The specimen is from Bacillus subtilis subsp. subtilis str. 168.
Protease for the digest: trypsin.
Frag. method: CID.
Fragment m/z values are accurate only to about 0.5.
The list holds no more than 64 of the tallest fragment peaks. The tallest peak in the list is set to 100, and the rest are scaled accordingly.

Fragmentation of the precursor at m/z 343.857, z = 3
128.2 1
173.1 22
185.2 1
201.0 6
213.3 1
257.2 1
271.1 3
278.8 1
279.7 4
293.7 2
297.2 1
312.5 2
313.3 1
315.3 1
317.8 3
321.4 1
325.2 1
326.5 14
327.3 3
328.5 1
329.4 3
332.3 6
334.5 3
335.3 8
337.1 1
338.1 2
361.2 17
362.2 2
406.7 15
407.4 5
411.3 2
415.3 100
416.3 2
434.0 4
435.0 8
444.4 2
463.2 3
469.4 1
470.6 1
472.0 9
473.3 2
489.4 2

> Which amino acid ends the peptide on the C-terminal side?
Arginine (R)

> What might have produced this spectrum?
SIRSPQWR
Confidence: 99%

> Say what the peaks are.
  173.1 a2
  201.0 b2
  293.7 y4 2+
  326.5 b6-H2O 2+
  335.3 b6 2+
  338.1 parent-H2O 3+
  361.2 y2
  362.2 y2 iso1
  406.7 y6-NH3 2+ or y6-H2O 2+
  415.3 y6 2+
  472.0 y7 2+
  489.4 y3

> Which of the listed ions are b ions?
b2 and b6.

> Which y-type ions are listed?
y2, y3, y4, y6 and y7.

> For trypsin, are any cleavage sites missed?
No cut occurred after R3, so the count is 1.